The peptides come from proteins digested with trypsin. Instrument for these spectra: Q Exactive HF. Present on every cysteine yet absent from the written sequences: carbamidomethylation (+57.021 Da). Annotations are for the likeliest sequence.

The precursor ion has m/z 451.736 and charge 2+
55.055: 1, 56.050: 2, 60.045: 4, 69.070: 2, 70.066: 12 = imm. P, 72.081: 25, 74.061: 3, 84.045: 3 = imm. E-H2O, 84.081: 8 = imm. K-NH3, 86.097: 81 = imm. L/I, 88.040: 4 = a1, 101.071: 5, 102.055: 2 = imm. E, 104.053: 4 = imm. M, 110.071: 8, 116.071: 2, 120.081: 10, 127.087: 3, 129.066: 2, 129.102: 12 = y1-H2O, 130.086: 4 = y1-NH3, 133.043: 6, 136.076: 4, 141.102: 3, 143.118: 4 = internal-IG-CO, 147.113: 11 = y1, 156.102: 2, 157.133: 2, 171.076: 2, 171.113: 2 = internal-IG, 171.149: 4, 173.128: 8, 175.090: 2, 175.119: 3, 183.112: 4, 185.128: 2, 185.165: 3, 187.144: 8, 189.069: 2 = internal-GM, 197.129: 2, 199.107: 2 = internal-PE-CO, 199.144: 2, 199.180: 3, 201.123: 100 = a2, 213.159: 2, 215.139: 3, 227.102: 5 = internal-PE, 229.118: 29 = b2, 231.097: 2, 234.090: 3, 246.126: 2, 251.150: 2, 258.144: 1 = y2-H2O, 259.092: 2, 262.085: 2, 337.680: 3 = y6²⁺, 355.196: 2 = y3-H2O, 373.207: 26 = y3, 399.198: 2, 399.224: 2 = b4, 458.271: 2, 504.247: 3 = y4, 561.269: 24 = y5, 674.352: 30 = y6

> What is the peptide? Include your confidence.
1. DIIGMPEK, near certain

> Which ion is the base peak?
The peak at m/z 201.123 belongs to a2, i.e. the first 2 residues (DI), charge 1+, minus CO.